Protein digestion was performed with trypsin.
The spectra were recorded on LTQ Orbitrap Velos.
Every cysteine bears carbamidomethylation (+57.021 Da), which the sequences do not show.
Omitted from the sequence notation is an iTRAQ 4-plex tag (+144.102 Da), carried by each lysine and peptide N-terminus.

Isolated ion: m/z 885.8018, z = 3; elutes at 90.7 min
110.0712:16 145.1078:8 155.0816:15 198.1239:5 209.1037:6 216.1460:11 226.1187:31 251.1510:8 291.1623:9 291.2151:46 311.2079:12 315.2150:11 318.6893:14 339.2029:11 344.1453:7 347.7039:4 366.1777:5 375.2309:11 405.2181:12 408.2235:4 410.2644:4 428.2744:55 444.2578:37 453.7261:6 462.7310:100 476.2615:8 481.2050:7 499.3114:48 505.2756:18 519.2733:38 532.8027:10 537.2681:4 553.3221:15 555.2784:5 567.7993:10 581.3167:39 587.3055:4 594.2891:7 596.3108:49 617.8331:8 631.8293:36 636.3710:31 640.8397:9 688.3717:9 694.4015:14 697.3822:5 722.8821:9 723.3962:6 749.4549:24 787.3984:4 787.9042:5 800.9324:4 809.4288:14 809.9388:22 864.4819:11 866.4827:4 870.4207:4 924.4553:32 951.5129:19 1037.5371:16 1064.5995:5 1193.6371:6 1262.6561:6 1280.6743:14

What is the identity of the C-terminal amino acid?
Lysine, written K.

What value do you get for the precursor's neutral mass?
Subtract 1.00728 from the m/z and multiply the result by 3: 2654.384 Da.

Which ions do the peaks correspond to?
imm. H = 110.0712; tag ion = 145.1078; PG internal = 155.0816; HA internal = 209.1037; b1+ = 216.1460; PGA internal = 226.1187; HL internal = 251.1510; b4++ = 291.1623; y1+ = 291.2151; b2+ = 315.2150; y4++ = 318.6893; LPGA internal = 339.2029; LDD internal = 344.1453; b5++ = 347.7039; VEH internal = 366.1777; y5++ = 375.2309; b6++ = 405.2181; y2-H2O+ = 410.2644; y2+ = 428.2744; b3+ = 444.2578; b7-H2O++ = 453.7261; b7++ = 462.7310; y7++ = 476.2615; HLDD internal = 481.2050; y3+ = 499.3114; b8++ = 519.2733; y8++ = 532.8027; a4+ = 553.3221; PGALSE internal = 555.2784; b9++ = 567.7993; b4+ = 581.3167; b10-H2O++ = 587.3055; b10++ = 596.3108; b11++ = 631.8293; y4+ = 636.3710; y10++ = 640.8397; b12++ = 688.3717; b5+ = 694.4015; y11++ = 697.3822; b13-H2O++ = 722.8821; b13-H2O++ isotope = 723.3962; y5+ = 749.4549; b14-H2O++ = 787.3984; b14-H2O++ isotope = 787.9042; y14-H2O++ = 800.9324; b6+ = 809.4288; y14++ = 809.9388; y6+ = 864.4819; y15++ = 866.4827; b7+ = 924.4553; y7+ = 951.5129; b8+ = 1037.5371; y8+ = 1064.5995; y9+ = 1193.6371; b11+ = 1262.6561; y10+ = 1280.6743

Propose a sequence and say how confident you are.
AVEHLDDLPGALSELSDLHAHK
ID confidence: confident
Runners-up: none in contention